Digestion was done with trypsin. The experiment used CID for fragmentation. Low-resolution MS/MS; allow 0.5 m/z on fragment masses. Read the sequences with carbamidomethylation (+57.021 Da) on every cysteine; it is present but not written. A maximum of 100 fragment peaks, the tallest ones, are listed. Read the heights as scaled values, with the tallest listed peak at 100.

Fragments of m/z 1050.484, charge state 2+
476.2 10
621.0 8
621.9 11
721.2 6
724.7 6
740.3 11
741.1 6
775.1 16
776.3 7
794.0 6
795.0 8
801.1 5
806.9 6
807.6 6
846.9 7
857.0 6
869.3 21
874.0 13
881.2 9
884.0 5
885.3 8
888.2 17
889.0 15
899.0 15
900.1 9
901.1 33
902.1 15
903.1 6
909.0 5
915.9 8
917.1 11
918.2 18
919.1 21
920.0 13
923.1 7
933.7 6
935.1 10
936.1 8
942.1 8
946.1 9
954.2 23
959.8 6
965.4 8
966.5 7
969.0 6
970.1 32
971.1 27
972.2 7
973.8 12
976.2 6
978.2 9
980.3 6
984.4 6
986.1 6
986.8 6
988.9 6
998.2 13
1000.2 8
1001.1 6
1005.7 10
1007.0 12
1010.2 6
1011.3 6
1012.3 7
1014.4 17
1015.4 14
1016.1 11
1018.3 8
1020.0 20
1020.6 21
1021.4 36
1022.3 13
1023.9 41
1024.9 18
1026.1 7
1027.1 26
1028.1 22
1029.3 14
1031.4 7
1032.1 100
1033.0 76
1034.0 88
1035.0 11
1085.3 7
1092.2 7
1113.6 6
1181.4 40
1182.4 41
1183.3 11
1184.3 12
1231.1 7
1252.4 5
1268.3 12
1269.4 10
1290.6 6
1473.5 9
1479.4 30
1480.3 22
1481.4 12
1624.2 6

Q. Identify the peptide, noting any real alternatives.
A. ESSSDDPNSPPVIEAVDVDK
Estimated probability: 99%

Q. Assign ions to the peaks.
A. y11 = 1181.4, b9-H2O = 901.1, y14 = 1479.4, y14 13C = 1480.3, b9 = 919.1, y8 = 888.2, y7 = 775.1, y17^2+ = 899.0, b9 13C = 920.0, b10-H2O = 998.2, y12 = 1268.3, a12 = 1184.3, y14^2+ = 740.3, b10 = 1016.1, y4 = 476.2, y12 13C = 1269.4, b6 = 621.0, a11 = 1085.3, y7 13C = 776.3

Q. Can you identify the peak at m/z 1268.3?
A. What appears at m/z 1268.3 is y12, namely the last 12 residues (SPPVIEAVDVDK), charge 1+.

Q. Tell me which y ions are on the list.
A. y4, y7, y8, y11, y12, y14 and y17.